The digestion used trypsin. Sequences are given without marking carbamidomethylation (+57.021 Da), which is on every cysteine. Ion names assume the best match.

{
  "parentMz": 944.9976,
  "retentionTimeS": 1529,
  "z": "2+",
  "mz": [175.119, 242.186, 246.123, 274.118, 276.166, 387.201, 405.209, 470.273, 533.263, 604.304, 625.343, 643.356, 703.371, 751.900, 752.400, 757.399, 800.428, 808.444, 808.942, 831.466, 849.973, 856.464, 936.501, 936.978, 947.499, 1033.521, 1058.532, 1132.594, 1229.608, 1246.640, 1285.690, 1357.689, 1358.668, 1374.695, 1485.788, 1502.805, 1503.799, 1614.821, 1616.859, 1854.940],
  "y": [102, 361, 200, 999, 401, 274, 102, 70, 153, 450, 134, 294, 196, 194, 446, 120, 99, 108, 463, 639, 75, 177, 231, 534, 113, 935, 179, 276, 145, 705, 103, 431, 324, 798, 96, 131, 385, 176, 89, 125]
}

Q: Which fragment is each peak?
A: 274.118 b2; 1033.521 y9; 1374.695 y12; 1246.640 y11; 831.466 y7; 604.304 y5; 276.166 y2; 242.186 int. LK; 643.356 b5; 1132.594 y10; 387.201 b3; 246.123 a2; 703.371 y6; 751.900 y13++; 1058.532 b9; 856.464 b7; 533.263 y4; 1229.608 y11-NH3; 625.343 b5-H2O; 1502.805 y13; 757.399 b6; 808.444 y14++; 1285.690 b11; 175.119 y1; 405.209 y3; 470.273 int. KQNV

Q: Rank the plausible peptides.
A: SWLKQNVSDKVAQETR
Conf.: 99%